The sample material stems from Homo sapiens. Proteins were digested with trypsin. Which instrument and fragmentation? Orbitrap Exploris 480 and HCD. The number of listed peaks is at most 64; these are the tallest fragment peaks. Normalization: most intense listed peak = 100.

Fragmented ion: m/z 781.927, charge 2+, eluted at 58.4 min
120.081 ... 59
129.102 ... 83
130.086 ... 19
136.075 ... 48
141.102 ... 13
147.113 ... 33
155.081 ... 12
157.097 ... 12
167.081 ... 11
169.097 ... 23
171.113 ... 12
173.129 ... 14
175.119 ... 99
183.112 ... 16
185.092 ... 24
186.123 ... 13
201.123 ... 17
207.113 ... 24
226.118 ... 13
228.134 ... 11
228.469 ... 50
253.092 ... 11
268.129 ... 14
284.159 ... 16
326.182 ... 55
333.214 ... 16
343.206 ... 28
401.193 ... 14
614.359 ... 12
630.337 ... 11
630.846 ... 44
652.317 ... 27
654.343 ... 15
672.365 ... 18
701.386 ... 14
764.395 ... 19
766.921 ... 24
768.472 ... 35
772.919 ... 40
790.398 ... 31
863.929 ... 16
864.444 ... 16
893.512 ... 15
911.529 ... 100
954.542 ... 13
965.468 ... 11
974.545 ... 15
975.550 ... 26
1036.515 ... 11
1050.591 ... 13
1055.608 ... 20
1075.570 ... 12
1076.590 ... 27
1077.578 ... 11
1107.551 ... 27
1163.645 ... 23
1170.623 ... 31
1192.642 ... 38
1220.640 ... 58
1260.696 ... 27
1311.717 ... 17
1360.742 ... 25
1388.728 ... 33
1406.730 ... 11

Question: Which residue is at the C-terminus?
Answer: Arginine, i.e. R.

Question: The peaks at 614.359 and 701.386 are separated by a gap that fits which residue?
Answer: Observed 87.027, residue mass 87.032, matched to serine (S).

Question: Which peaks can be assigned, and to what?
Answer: 175.119 [y1+], 343.206 [y3+], 614.359 [y6+], 701.386 [y7+], 911.529 [y9+], 652.317 [b6+], 1036.515 [b10+], 1107.551 [b11+], 1220.640 [b12+], 1388.728 [b14+], 326.182 [y3-NH3+], 893.512 [y9-H2O+], 1050.591 [y10-NH3+], 1311.717 [y13-NH3+], 207.113 [a2+], 1192.642 [a12+], 772.919 [prec-H2O++], 120.081 [imm F]

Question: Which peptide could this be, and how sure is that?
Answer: SFGGFRPLSSALPAR 99%

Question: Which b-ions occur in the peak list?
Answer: b6, b10, b11, b12 and b14.

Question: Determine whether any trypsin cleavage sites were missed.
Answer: The peptide contains none.

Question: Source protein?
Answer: Zinc finger protein 219 (ZNF219, Q9P2Y4), residues 403 to 417.